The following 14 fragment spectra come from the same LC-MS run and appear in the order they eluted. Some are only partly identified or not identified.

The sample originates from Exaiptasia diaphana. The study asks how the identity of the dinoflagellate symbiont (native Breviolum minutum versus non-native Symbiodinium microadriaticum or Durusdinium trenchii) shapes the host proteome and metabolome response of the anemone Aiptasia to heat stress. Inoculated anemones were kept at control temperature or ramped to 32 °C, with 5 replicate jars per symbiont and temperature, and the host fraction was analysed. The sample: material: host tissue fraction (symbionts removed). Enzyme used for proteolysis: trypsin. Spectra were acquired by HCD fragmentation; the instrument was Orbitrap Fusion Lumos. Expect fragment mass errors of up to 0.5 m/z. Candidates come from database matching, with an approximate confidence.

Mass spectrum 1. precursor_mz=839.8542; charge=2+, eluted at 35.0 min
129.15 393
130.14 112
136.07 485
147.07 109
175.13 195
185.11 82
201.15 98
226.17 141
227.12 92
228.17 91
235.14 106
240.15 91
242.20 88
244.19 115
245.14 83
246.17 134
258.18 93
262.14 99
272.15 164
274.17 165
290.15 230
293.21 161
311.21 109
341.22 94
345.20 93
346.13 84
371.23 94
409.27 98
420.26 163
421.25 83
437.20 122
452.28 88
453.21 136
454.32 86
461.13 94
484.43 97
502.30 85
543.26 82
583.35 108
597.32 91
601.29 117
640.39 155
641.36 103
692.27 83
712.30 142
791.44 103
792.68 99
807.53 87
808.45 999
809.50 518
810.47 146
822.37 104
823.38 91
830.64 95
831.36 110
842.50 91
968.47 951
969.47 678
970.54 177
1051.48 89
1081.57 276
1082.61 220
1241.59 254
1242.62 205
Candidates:
* GSYEC(cam)IC(cam)PAGYASSR as its M+1 isotope - high
Theoretical neutral mass: 1676.6923 Da; From protein: Fibrillin-2 (A0A913YH55); Taxon: Exaiptasia diaphana
Annotated peaks: 136.07 imm Y | 175.13 y1 | 244.19 y2-H2O | 262.14 y2 | 290.15 b3-H2O | 409.27 a4 | 420.26 y4 | 437.20 b4 | 583.35 y5 | 597.32 b5 | 640.39 y6 | 692.27 b6-H2O | 791.44 y8-NH3 | 808.45 y8 | 809.50 y8 M+1 | 830.64 p-H2O++ | 968.47 y9 | 969.47 y9 M+1 | 1081.57 y10 | 1082.61 y10 M+1 | 1241.59 y11 | 1242.62 y11 M+1

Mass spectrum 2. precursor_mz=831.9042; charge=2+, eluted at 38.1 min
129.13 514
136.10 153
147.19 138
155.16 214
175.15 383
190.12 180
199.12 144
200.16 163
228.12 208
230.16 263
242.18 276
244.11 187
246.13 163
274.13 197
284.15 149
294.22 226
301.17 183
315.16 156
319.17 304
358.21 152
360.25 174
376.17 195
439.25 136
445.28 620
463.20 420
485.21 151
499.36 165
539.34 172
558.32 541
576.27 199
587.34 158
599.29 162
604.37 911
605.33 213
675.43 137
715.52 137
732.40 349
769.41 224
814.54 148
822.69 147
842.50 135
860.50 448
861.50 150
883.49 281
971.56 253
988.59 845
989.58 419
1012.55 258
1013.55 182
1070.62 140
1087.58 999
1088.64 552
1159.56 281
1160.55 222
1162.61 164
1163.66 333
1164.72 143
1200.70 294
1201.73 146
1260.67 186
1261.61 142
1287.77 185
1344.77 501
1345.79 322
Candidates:
* (cam)-C(cam)TGSIVQQQPFGGAR - medium
Annotated peaks: 175.15 y1 | 190.12 a1 | 228.12 y2-H2O | 246.13 y2 | 301.17 b2-H2O | 319.17 b2 | 358.21 b3-H2O | 360.25 y4 | 376.17 b3 | 445.28 b4-H2O | 463.20 b4 | 558.32 b5-H2O | 576.27 b5 | 587.34 y6-NH3 | 604.37 y6 | 605.33 y6 M+1 | 675.43 b6 | 732.40 y7 | 842.50 y8-H2O | 860.50 y8 | 861.50 y8 M+1 | 971.56 y9-NH3 | 988.59 y9 | 989.58 y9 M+1 | 1070.62 y10-NH3 | 1087.58 y10 | 1088.64 y10 M+1 | 1200.70 y11 | 1201.73 y11 M+1 | 1287.77 y12 | 1344.77 y13 | 1345.79 y13 M+1

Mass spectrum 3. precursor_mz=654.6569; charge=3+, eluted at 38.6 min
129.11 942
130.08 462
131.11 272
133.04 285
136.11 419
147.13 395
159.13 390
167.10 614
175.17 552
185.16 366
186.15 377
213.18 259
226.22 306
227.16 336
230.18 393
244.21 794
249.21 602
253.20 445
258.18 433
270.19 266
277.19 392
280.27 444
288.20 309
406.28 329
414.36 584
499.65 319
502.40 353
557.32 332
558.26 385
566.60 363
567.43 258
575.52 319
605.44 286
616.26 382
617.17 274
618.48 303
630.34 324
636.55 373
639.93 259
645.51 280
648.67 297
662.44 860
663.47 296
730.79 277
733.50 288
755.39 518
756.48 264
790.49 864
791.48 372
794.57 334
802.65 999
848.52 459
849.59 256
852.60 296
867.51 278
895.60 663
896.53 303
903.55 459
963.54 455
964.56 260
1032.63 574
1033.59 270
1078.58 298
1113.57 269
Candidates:
* LRPSEGDKDDWC(cam)TLIR as its M+1 isotope - high
Theoretical neutral mass: 1959.9473 Da; From protein: Uncharacterized protein (A0A913WPB1); Taxon: Exaiptasia diaphana
Annotated peaks: 159.13 imm W | 175.17 y1 | 270.19 b2 | 288.20 y2 | 502.40 y4 | 557.32 b10++ | 648.67 p-H2O+++ | 662.44 y5 | 663.47 y5 M+1 | 730.79 b12++ | 755.39 b7 | 756.48 b7 M+1 | 848.52 y6 | 849.59 y6 M+1 | 963.54 y7 | 964.56 y7 M+1 | 1078.58 y8 | 1113.57 b10

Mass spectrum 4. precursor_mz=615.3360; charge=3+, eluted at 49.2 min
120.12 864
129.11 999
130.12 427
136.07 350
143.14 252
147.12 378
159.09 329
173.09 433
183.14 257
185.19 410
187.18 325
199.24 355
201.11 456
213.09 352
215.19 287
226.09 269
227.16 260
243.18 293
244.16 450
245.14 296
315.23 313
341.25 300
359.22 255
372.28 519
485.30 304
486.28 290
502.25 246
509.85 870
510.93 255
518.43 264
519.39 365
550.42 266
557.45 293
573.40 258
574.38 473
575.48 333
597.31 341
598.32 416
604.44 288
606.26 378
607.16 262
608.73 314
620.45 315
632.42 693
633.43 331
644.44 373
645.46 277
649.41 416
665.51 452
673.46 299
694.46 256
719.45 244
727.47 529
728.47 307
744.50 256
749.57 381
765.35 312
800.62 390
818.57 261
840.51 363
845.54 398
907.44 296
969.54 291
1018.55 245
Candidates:
* KQYVLPDGSQIEIGPAK as its M+1 isotope - fairly high
Theoretical neutral mass: 1841.9887 Da; From protein: Beta-centractin (A0A913Y1N4); Taxon: Exaiptasia diaphana
Annotated peaks: 129.11 y1-H2O or b2++ | 136.07 imm Y | 147.12 y1 | 243.18 y5++ | 315.23 y3 | 372.28 y4 | 485.30 y5 | 502.25 b4-NH3 | 519.39 b4 | 604.44 a5 | 632.42 b5 | 633.43 b5 M+1 | 727.47 y7 | 728.47 y7 M+1 | 765.35 b14++

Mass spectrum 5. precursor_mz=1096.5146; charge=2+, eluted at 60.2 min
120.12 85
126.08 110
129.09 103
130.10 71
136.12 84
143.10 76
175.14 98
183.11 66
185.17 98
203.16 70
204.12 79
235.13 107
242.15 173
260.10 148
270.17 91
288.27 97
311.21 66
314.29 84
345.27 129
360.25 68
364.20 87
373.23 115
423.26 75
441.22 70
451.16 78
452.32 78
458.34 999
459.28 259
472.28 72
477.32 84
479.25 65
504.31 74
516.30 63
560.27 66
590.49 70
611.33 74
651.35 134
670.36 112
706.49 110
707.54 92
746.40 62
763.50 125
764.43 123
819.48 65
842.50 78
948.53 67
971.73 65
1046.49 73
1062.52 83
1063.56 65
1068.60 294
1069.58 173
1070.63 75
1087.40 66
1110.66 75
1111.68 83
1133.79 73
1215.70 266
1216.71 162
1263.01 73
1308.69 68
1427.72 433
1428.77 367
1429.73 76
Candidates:
* ATDYAELPDFPETAPDPSVR as its M+1 isotope - high
Theoretical neutral mass: 2190.0117 Da; From protein: AP-3 complex subunit beta (A0A913Y403); Taxon: Exaiptasia diaphana
Annotated peaks: 120.12 imm F | 136.12 imm Y | 175.14 y1 | 260.10 a3 | 270.17 b3-H2O | 288.27 b3 | 423.26 a4 | 441.22 y4-NH3 | 451.16 b4 | 458.34 y4 | 459.28 y4 M+1 | 504.31 b5-H2O | 651.35 b6 | 670.36 y6 | 746.40 b7-H2O | 764.43 b7 | 842.50 y8 | 948.53 a9 | 971.73 y9 | 1068.60 y10 | 1069.58 y10 M+1 | 1215.70 y11 | 1216.71 y11 M+1 | 1427.72 y13 | 1428.77 y13 M+1

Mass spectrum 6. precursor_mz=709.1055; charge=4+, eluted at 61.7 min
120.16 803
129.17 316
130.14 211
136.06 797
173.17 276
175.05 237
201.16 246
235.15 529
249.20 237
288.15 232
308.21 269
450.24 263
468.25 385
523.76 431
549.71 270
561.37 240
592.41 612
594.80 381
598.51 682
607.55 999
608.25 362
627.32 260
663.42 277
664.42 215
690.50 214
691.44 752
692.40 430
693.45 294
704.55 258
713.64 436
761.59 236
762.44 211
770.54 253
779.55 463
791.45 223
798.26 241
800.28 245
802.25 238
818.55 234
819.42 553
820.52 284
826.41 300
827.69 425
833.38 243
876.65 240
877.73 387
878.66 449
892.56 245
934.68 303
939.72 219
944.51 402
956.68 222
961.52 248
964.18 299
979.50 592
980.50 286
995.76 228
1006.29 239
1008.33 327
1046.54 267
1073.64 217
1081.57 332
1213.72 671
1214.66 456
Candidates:
* LH(cam)INGVQFDVNNPDPHTSLNEFIR - low
* (cam)-LHINGVQFDVNNPDPHTSLNEFIR - very low
Annotated peaks under the best match: 120.16 imm F | 175.05 y1 | 288.15 y2 | 308.21 b2 | 592.41 b5 | 607.55 y10++ | 663.42 a6 | 691.44 b6 | 692.40 b6 M+1 | 713.64 y12++ | 770.54 y13++ | 791.45 y6 | 818.55 y14-H2O++ | 819.42 b7 | 820.52 b7 M+1 | 827.69 y14++ | 878.66 y7 | 934.68 y16++ | 961.52 y8-H2O | 979.50 y8 | 980.50 y8 M+1 | 1008.33 y17++ | 1081.57 b9 | 1213.72 y10 | 1214.66 y10 M+1

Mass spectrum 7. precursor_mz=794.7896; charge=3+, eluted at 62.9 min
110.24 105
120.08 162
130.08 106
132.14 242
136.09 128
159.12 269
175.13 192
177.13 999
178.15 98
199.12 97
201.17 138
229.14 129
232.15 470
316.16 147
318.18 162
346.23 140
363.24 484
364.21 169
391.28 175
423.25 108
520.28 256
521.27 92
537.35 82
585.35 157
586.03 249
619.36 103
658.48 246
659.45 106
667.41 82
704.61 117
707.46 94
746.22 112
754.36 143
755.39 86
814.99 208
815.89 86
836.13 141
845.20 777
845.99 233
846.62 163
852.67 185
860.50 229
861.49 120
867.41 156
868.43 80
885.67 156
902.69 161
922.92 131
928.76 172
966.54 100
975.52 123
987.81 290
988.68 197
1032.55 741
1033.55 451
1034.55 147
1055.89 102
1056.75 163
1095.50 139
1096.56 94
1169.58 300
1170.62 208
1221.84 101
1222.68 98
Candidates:
* M(ox)AVLSEIIQPLIKPQERTGLK as its M+2 isotope - very low
Annotated peaks: 120.08 a1 | 201.17 b2-H2O | 318.18 b3 | 585.35 y10++ | 928.76 y8 | 1032.55 y18++ or b18++ | 1056.75 y9

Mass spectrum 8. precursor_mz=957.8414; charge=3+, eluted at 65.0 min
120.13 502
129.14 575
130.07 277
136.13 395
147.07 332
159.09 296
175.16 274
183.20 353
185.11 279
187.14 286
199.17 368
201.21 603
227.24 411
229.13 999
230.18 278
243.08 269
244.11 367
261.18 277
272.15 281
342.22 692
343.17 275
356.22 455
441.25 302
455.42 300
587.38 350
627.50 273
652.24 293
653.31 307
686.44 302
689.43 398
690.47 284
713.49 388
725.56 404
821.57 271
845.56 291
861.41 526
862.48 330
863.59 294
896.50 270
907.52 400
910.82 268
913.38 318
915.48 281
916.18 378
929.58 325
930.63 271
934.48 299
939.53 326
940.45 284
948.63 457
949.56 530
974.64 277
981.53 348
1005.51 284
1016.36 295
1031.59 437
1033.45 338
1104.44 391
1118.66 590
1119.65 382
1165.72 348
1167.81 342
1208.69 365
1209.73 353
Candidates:
* EVILSGGAINSPQLLM(ox)LSGIGDGDELKK as its M+1 isotope - medium
* EVILSGGAIN(deam)SPQLLM(ox)LSGIGDGDELKK - very low
Annotated peaks under the best match: 129.14 y1-H2O | 147.07 y1 | 201.21 a2 | 229.13 b2 | 342.22 b3 | 455.42 b4 | 689.43 y6 | 861.41 y8 | 862.48 y8 M+1 | 915.48 y17++ | 974.64 y9 | 1005.51 b20++ | 1016.36 y19++ | 1031.59 y10 | 1118.66 y11 | 1119.65 y11 M+1 | 1208.69 y24++

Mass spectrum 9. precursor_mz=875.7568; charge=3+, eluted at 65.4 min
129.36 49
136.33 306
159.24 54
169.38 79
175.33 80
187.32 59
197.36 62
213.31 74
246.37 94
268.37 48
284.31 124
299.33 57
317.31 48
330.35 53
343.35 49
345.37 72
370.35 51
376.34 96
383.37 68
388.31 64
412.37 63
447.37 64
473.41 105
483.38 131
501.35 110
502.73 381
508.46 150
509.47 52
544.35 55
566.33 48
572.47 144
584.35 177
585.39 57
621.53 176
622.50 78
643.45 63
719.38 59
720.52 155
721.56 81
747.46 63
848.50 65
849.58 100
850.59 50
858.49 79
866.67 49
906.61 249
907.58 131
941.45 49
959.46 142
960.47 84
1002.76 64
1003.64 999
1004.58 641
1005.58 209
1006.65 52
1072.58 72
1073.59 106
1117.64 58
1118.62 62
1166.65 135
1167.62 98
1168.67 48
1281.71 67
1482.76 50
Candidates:
* ASN(deam)GGLPDYPVAGGSDYPGEVLYVAR - fairly high
Theoretical neutral mass: 2624.2395 Da; Precursor mass error: +3.5 ppm; From protein: Uncharacterized protein (A0A913Y0X3); Taxon: Exaiptasia diaphana
Annotated peaks: 136.33 imm Y | 159.24 b2 | 175.33 y1 | 246.37 y2 | 345.37 y3 | 388.31 b5 | 473.41 a6 | 483.38 b6-H2O | 501.35 b6 | 502.73 y9++ | 508.46 y4 | 509.47 y4 M+1 | 572.47 b12++ | 621.53 y5 | 622.50 y5 M+1 | 720.52 y6 | 721.56 y6 M+1 | 848.50 a9 | 849.58 y7 | 850.59 y7 M+1 | 858.49 b9-H2O | 866.67 y17-H2O++ | 906.61 y8 | 907.58 y8 M+1 | 1003.64 y9 | 1004.58 y9 M+1 | 1072.58 b11 | 1166.65 y10 | 1167.62 y10 M+1 | 1281.71 y11 | 1482.76 y14

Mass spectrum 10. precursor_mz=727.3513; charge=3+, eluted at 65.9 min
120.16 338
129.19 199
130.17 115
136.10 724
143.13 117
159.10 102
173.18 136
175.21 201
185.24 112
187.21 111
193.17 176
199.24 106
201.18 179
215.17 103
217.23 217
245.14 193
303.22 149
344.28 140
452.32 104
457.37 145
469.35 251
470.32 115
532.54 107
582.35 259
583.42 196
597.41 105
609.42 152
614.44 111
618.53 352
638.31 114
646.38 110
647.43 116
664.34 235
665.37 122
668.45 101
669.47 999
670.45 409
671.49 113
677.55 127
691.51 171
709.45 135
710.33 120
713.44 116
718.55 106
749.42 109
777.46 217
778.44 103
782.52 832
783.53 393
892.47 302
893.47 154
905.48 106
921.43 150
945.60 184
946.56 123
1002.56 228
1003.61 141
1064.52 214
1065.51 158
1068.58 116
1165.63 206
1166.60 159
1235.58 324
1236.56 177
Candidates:
* (cam)-YREGTLDGDNGYISLFFR - very low
* YRE(cam)GTLDGDNGYISLFFR - very low
Annotated peaks under the best match: 120.16 imm F | 136.10 imm Y | 175.21 y1 | 193.17 a1 | 452.32 y3-NH3 | 469.35 y3 | 582.35 y4 | 609.42 b11-H2O++ | 618.53 b11++ | 646.38 b5-H2O | 664.34 b5 | 665.37 b5 M+1 | 669.47 y5 | 670.45 y5 M+1 | 749.42 a6 | 777.46 b6 | 778.44 b6 M+1 | 782.52 y6 | 783.53 y6 M+1 | 892.47 b7 | 893.47 b7 M+1 | 945.60 y7 | 946.56 y7 M+1 | 1002.56 y8 | 1064.52 b9 | 1065.51 b9 M+1 | 1235.58 b11 | 1236.56 b11 M+1

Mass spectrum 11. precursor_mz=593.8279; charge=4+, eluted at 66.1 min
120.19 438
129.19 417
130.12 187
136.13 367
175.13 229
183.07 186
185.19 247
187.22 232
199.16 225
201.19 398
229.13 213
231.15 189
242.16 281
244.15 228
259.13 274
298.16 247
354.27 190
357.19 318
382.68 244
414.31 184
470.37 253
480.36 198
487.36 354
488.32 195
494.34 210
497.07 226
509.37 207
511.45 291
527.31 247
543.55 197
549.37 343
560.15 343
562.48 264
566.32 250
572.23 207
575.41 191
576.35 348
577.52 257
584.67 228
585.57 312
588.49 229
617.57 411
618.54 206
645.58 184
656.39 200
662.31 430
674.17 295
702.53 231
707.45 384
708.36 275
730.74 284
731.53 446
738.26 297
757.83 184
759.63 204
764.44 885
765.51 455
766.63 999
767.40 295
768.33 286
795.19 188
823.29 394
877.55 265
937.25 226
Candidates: unidentified

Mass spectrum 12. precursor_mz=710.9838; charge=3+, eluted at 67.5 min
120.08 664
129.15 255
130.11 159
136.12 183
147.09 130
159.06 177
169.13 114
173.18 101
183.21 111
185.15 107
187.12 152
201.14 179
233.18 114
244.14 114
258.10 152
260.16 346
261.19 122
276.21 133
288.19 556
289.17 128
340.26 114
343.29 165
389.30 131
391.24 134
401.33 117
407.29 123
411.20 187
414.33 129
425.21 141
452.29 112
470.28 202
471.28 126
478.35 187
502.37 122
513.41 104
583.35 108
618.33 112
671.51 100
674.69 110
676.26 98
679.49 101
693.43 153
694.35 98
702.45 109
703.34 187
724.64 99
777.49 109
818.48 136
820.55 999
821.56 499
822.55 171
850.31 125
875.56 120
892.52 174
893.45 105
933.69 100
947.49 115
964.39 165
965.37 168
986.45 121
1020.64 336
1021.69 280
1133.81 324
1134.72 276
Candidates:
* (cam)-DDHYDFNFQDFQILEK - medium
Annotated peaks: 120.08 imm F | 129.15 y1-H2O | 136.12 imm Y | 147.09 y1 | 173.18 b1 | 260.16 a2 | 276.21 y2 | 288.19 b2 | 389.30 y3 | 425.21 b3 | 502.37 y4 | 703.34 b5 | 777.49 y6 | 850.31 b6 | 875.56 y7-NH3 | 892.52 y7 | 893.45 y7 M+1 | 964.39 b7 | 1020.64 y8

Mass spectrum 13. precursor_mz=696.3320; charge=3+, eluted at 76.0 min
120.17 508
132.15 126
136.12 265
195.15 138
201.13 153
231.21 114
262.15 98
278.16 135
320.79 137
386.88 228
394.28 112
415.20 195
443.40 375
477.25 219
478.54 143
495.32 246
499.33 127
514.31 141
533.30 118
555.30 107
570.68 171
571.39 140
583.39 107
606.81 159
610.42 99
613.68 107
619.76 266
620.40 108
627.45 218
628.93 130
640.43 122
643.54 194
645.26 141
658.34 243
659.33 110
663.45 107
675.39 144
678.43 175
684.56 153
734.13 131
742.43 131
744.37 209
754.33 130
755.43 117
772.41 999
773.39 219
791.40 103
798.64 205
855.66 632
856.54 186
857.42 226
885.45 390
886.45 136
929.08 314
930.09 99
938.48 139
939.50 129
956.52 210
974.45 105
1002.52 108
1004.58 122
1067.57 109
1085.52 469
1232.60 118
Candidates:
* HGQATYNLAEFLVENM(ox)VL and a sodium ion in place of a proton (+21.982 Da), position not fixed by the fragments - fairly high
From protein: Uncharacterized protein (A0A913X0D8); Taxon: Exaiptasia diaphana
Annotated peaks: 120.17 imm F | 132.15 y1 | 136.12 imm Y | 195.15 b2 | 231.21 y2 | 386.88 b7++ | 394.28 b4 | 443.40 b8++ | 477.25 b5-H2O | 495.32 b5 | 640.43 b6-H2O | 658.34 b6 | 659.33 b6 M+1 | 742.43 y6 | 744.37 a7 | 754.33 b7-H2O | 772.41 b7 | 773.39 b7 M+1 | 798.64 b14++ | 855.66 b15++ | 885.45 b8 | 886.45 b8 M+1 | 929.08 b16++ | 938.48 b9-H2O | 956.52 b9 | 1002.52 y8 | 1067.57 b10-H2O | 1085.52 b10 | 1232.60 b11

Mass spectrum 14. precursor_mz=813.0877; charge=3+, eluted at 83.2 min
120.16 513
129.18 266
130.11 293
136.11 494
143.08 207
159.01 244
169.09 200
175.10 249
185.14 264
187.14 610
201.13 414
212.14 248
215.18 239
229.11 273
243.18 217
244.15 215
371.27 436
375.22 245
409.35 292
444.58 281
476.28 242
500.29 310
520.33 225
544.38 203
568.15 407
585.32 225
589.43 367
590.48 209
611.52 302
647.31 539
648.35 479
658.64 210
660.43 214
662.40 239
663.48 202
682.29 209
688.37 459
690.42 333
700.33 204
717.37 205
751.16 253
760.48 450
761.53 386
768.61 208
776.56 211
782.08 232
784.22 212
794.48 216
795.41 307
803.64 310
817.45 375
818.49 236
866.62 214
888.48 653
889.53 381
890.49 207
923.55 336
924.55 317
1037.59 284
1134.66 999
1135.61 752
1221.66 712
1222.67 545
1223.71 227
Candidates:
* DVPAGSYIVEAISPNYLFEPVR as its M+1 isotope - high
Theoretical neutral mass: 2435.2373 Da; From protein: ER membrane protein complex subunit 7 beta-sandwich domain-containing protein (A0A913XF92); Taxon: Exaiptasia diaphana
Annotated peaks: 120.16 imm F | 136.11 imm Y | 175.10 y1 | 187.14 a2 | 215.18 b2 | 371.27 y3 | 500.29 y4 | 611.52 y10++ | 647.31 y5 | 662.40 a7 | 690.42 b7 | 700.33 b14++ | 760.48 y6 | 817.45 y14++ | 923.55 y7 | 1037.59 y8 | 1134.66 y9 | 1135.61 y9 M+1 | 1221.66 y10 | 1222.67 y10 M+1